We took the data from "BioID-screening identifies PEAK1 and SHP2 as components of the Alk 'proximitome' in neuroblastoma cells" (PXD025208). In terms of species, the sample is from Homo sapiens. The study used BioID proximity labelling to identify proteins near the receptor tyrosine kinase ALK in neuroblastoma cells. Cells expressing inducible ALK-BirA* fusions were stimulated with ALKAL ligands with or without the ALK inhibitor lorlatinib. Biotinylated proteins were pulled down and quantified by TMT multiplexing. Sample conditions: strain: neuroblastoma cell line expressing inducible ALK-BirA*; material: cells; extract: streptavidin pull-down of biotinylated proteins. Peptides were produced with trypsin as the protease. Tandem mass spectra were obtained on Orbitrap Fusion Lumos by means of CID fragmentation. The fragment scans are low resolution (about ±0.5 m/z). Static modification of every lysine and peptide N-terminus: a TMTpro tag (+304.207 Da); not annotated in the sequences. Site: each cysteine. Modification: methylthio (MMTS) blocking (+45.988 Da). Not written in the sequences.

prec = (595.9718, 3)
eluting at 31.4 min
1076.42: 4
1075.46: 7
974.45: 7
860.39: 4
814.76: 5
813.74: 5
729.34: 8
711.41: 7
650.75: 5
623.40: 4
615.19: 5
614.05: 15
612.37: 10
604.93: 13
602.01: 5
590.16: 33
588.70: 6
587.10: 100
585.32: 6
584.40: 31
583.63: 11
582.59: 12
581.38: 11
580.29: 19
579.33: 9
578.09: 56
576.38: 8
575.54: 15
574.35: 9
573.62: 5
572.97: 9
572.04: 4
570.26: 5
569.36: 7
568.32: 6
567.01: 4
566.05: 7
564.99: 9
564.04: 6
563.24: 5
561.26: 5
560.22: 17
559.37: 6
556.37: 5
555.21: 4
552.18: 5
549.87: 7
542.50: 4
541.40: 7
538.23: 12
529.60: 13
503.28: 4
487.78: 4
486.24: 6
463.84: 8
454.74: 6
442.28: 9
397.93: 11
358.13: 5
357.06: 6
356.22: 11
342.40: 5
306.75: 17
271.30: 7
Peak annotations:
- b3(2+), 306.75
- b4(2+) or y6-H2O(2+), 356.22
- b1, 442.28
- b6(2+), 463.84
- y4, 486.24
- y8(2+), 487.78
- y9(2+) or b12(3+), 538.23
- b2, 541.40
- a3, 584.40
- parent-H2O(3+), 590.16
- b3, 612.37
- y11(2+), 623.40
- b4, 711.41
- y6, 729.34
- y7, 860.39
- y8, 974.45
- y9, 1075.46
- y9 M+1, 1076.42
Top candidate: HVAVTNMNEHSSR, probability 99%
Modified residues: only the fixed ones
Formula: C67[13C]7H121N23[15N]2O24S
Monoisotopic mass: 1784.8913 Da
Mass error: +1.3 ppm
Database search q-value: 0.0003
Neutral mass: 1784.894 Da
Residues whose order the peaks leave open: N8-E9, H10-R13